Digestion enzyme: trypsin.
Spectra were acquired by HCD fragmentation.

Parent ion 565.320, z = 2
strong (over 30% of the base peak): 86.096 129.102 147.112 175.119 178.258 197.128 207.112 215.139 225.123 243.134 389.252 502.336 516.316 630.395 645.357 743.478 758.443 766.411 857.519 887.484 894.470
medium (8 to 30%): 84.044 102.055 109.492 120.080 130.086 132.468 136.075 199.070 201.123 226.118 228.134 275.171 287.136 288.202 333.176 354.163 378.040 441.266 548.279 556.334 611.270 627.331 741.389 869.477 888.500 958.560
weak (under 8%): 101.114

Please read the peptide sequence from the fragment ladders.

For the precursor at m/z 565.320 in charge state 2+, the neutral mass is 1128.625 Da.

y ladder from the C-terminus, baseline water + proton = 19.018:
y1 175.119: +156.101 = R
y2 288.202: +113.083 = L/I
y3 389.252: +101.050 = T
y4 502.336: +113.084 = L/I
y5 630.395: +128.059 = Q
y6 743.478: +113.083 = L/I
y7 857.519: +114.041 = N
y8 958.560: +101.041 = T
MH+ exceeds the last y ion by 171.07, corresponding to a mass that would fit G + N

Sequence with mass gaps: [gap 171.07]TNLQLTLR. Read L as L or I.

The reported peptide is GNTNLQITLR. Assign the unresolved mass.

171.07: GN, 171.064 by calculation
Total: 1128.625 Da calculated, 1128.625 Da from the precursor.

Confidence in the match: firm, 99%
Peak identities: {"84.044": "imm Q-NH3", "86.096": "imm L/I", "175.119": "y1", "288.202": "y2", "389.252": "y3", "502.336": "y4", "611.270": "b6-NH3", "630.395": "y5", "741.389": "b7", "743.478": "y6", "857.519": "y7", "958.560": "y8"}